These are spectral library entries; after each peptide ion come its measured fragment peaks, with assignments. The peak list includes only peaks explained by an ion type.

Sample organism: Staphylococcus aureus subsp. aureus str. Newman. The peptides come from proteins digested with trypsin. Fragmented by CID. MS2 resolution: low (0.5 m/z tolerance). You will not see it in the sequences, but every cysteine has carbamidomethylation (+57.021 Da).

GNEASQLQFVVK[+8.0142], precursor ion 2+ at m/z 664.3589
254.20 = 12 y2
353.34 = 10 y3
355.15 = 12 b4-NH3
372.16 = 11 b4
500.42 = 48 y4
578.99 = 16 y10^2
628.50 = 62 y5
655.49 = 43 parent-H2O^2
683.42 = 15 b7-NH3
700.39 = 18 b7
741.57 = 58 y6
811.40 = 17 b8-NH3
828.37 = 21 b8
869.63 = 43 y7
956.69 = 100 y8
1027.64 = 52 y9
1074.62 = 24 b10
1156.74 = 17 y10
1173.66 = 39 b11
Est. probability: 0.99

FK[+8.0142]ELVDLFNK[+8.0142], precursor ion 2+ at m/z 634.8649
284.16 = 13 b2
413.22 = 12 b3
416.24 = 7 y3
526.35 = 10 b4
529.35 = 26 y4
561.34 = 25 y9^2
597.53 = 7 a5
607.43 = 10 b5-H2O
644.41 = 22 y5
740.45 = 18 b6
743.45 = 30 y6
853.56 = 7 b7
856.59 = 35 y7
967.59 = 11 y8-H2O
985.63 = 100 y8
1000.66 = 10 b8
1114.70 = 7 b9
Est. probability: 0.99